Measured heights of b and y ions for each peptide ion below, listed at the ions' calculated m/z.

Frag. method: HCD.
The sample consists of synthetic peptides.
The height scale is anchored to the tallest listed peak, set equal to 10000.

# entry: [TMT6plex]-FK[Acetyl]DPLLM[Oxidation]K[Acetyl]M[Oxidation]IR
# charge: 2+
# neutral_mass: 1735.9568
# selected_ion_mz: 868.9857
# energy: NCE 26
ProductMz	Relative	ion
175.119	600	y1
288.203	200	y2
377.239	900	b1
547.344	1100	b2
605.344	100	y4
651.870	100	b8^2+
662.371	10000	b3
725.388	200	b9^2+
752.379	100	y5
759.424	100	b4
865.463	200	y6
872.508	600	b5
985.592	700	b6
1075.600	3301	y8
1132.627	200	b7
1190.627	400	y9
1302.733	100	b8
1360.733	200	y10
1449.768	100	b9
1562.852	100	b10

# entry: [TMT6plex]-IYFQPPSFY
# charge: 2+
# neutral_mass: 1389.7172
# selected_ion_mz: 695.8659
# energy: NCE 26
ProductMz	Relative	ion
182.081	200	y1
329.150	500	y2
343.254	200	b1
506.318	400	b2
513.234	400	y4
610.287	4900	y5
653.386	1100	b3
781.445	10000	b4
878.497	200	b5
1062.582	1000	b7
1209.651	200	b8

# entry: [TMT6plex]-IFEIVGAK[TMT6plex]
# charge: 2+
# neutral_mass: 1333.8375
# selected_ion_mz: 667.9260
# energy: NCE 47
ProductMz	Relative	ion
343.254	8701	b1
376.276	4099	y1
447.313	1700	y2
490.323	3799	b2
504.334	5000	y3
603.403	2500	y4
619.365	10000	b3
716.487	800	y5
732.449	2200	b4
831.518	500	b5
845.529	400	y6
888.539	500	b6
959.576	100	b7
992.598	300	y7

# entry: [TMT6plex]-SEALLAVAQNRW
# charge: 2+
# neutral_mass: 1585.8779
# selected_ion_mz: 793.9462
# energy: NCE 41
ProductMz	Relative	ion
205.097	400	y1
317.202	3000	b1
361.198	800	y2
446.245	6699	b2
475.241	800	y3
517.282	8301	b3
603.300	400	y4
630.366	10000	b4
674.337	900	y5
691.901	200	b11^2+
743.450	6401	b5
773.405	500	y6
814.487	6201	b6
844.442	1100	y7
913.556	1400	b7
957.526	1100	y8
984.593	500	b8
1070.611	600	y9
1112.651	100	b9
1141.648	1000	y10
1270.690	400	y11

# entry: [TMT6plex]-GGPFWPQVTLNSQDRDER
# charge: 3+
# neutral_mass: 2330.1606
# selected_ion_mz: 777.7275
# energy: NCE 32
ProductMz	Relative	ion
175.119	2174	y1
288.148	3044	y4^2+
304.162	10000	y2
344.213	435	b2
588.334	1740	b4
774.414	3479	b5
779.384	870	y13^2+
1014.510	5654	b16^2+
1079.032	870	b17^2+

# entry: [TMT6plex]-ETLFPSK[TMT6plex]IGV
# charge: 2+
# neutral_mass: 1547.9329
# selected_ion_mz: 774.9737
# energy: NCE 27
ProductMz	Relative	ion
359.213	3601	b1
460.260	1700	b2
545.347	400	y8^2+
573.345	4399	b3
631.381	4399	b7^2+
645.450	200	y4
687.924	9199	b8^2+
716.434	2400	b9^2+
720.413	9102	b4
732.482	500	y5
829.534	10000	y6
976.603	3201	y7
1089.687	900	y8
1190.735	1801	y9

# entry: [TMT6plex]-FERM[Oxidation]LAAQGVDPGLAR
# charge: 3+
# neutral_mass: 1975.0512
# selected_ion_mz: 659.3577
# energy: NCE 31
ProductMz	Relative	ion
175.119	700	y1
331.695	200	b3^2+
497.273	200	b6^2+
506.281	100	b2
513.314	10000	y5
532.792	100	b7^2+
596.821	200	b8^2+
625.332	200	b9^2+
628.341	200	y6
674.866	100	b10^2+
732.379	2400	b11^2+
784.431	200	y8
912.490	100	y9

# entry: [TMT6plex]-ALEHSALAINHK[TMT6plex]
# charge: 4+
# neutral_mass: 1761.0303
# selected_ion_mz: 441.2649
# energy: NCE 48
ProductMz	Relative	ion
257.171	1000	y2^2+
301.207	10000	b1
340.700	4900	b4^2+
376.276	4800	y1
384.216	2200	b5^2+
414.291	5200	b2
419.735	400	b6^2+
513.335	700	y2
543.334	7798	b3
610.359	300	y9^2+
627.378	100	y3
680.393	200	b4

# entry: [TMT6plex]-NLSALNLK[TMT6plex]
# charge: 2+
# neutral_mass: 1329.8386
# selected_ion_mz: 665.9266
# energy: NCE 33
ProductMz	Relative	ion
344.213	9199	b1
376.276	6699	y1
457.297	7100	b2
489.360	3701	y2
544.329	5698	b3
603.403	6201	y3
615.366	5298	b4
716.487	5298	y4
728.450	4700	b5
787.524	3899	y5
842.493	4500	b6
874.556	10000	y6
955.577	2700	b7
987.640	4700	y7

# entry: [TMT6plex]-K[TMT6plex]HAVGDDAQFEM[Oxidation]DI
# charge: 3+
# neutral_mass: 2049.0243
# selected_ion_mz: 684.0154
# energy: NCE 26
ProductMz	Relative	ion
132.102	100	y1
247.129	900	y2
394.164	1400	y3
398.266	100	b3^2+
447.800	300	b4^2+
523.207	300	y4
533.824	500	b6^2+
591.338	1100	b7^2+
626.856	1700	b8^2+
670.275	400	y5
690.885	10000	b9^2+
764.420	5000	b10^2+
828.941	6602	b11^2+
902.459	1700	b12^2+
959.972	1700	b13^2+

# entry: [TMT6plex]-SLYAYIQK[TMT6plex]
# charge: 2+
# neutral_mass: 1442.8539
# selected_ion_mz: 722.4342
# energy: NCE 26
ProductMz	Relative	ion
317.202	4700	b1
376.276	6802	y1
430.286	8398	b2
504.334	8501	y2
593.350	10000	b3
617.418	6099	y3
664.387	7002	b4
780.482	8599	y4
827.450	5601	b5
851.519	7900	y5
940.534	6499	b6
1014.582	7700	y6
1127.666	3601	y7

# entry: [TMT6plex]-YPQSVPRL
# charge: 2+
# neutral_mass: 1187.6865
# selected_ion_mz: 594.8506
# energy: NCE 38
ProductMz	Relative	ion
288.203	100	y2
350.211	100	y6^2+
385.256	1600	y3
393.234	8301	b1
398.737	400	y7^2+
484.324	400	y4
490.286	200	b2
529.303	1400	b7^2+
571.356	1000	y5
618.345	1100	b3
699.415	500	y6
705.377	3401	b4
796.468	10000	y7
804.445	2500	b5